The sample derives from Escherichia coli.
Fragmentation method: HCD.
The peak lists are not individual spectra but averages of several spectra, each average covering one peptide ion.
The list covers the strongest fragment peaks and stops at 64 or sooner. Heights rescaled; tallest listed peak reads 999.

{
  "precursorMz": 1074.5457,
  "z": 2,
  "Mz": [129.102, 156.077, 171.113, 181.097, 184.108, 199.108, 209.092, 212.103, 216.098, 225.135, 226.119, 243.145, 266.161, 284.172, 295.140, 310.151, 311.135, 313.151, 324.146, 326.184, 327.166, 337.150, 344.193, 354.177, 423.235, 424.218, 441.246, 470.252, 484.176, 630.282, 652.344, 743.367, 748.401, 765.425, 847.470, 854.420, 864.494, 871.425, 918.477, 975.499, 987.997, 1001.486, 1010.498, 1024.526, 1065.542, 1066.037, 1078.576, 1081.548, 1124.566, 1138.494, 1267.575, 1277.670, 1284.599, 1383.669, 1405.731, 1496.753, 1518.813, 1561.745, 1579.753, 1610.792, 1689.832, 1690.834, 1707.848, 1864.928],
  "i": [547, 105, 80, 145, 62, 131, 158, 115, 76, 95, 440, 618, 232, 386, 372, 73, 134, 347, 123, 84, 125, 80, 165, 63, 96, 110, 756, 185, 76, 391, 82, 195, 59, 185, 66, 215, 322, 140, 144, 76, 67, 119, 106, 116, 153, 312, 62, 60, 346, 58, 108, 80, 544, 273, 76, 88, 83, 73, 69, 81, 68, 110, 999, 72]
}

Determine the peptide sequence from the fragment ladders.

Since the precursor at m/z 1074.5457 has charge 2+, its neutral mass is 2147.077 Da.

y ions, from the C-terminus, starting at water plus a proton (19.018):
y2 284.172: +265.154 = a gap that may be H + K (this step gives no order)
y3 470.252: +186.080 = W
y? 630.282: +160.030 = a gap that may be C + G (this step gives no order)
y? 743.367: +113.085 = L/I
y? 871.425: +128.058 = Q
y? 1124.566: +253.141 = a gap that may be P + R (this step gives no order)
y? 1284.599: +160.033 = a gap that may be C + G (this step gives no order)
y? 1383.669: +99.070 = V
y? 1496.753: +113.084 = L/I
y? 1610.792: +114.039 = N
y? 1707.848: +97.056 = P
MH+ - last y ion: 440.24 = a gap that this step does not resolve

b series, read from the N-terminus, starting from a proton (1.007):
b2 199.108: +198.101 = a gap that may be P + T (this step gives no order)
b3 313.151: +114.043 = N
b4 441.246: +128.095 = K
b6 652.344: +211.098 = a gap that may be N + P (this step gives no order)
b7 765.425: +113.081 = L/I
b8 864.494: +99.069 = V
b? 1024.526: +160.032 = a gap that may be C + G (this step gives no order)
b? 1081.548: +57.022 = G
b? 1277.670: +196.122 = a gap that may be P + V (this step gives no order)
b? 1405.731: +128.061 = Q
b? 1518.813: +113.082 = L/I
b? 1864.928: +346.115 = a gap that this step does not resolve
The whole peptide (MH+ - H2O) lies 265.15 above the last b ion, matching a gap that may be H + K (this step gives no order)

So far the sequence reads [198.101]NKPNLV[160.032]G[196.122]QL[160.030]W[265.154], with masses in place of the unread parts. Each L may be isoleucine.

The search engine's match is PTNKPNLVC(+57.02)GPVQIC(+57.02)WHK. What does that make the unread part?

Gap 198.101 -> PT (198.100)
Gap 160.032 -> C(+57.02) (160.031)
Gap 196.122 -> PV (196.121)
Gap 160.030 -> C(+57.02) (160.031)
Gap 265.154 -> HK (265.154)
Its calculated mass is 2147.077 Da, and the precursor gives 2147.077.

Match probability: 0.99
Fragment matches: y_1-H2O at 129.102 | a_2 at 171.113 | b_2-H2O at 181.097 | int. PN-CO at 184.108 | b_2 at 199.108 | int. PN at 212.103 | int. TN at 216.098 | int. NK at 243.145 | y_2-H2O at 266.161 | y_2 at 284.172 | b_3-H2O at 295.140 | b_3 at 313.151 | int. WH at 324.146 | int. TNK-H2O at 326.184 | int. TNK at 344.193 | b_4-H2O at 423.235 | b_4-NH3 at 424.218 | b_4 at 441.246 | y_3 at 470.252 | int. C(+57.02)WH at 484.176 | y_4 at 630.282 | b_6 at 652.344 | y_5 at 743.367 | b_7-NH3 at 748.401 | b_7 at 765.425 | b_8-NH3 at 847.470 | y_14++ at 854.420 | b_8 at 864.494 | y_6 at 871.425 | y_15++ at 918.477 | y_16++ at 975.499 | b_17++ at 1001.486 | b_9 at 1024.526 | precursor-H2O++ at 1065.542 | precursor-NH3++ at 1066.037 | b_10 at 1081.548 | y_9 at 1124.566 | y_10-NH3 at 1267.575 | b_12 at 1277.670 | y_10 at 1284.599 | y_11 at 1383.669 | b_13 at 1405.731 | y_12 at 1496.753 | b_14 at 1518.813 | y_13 at 1610.792 | y_14-NH3 at 1690.834 | y_14 at 1707.848 | b_16 at 1864.928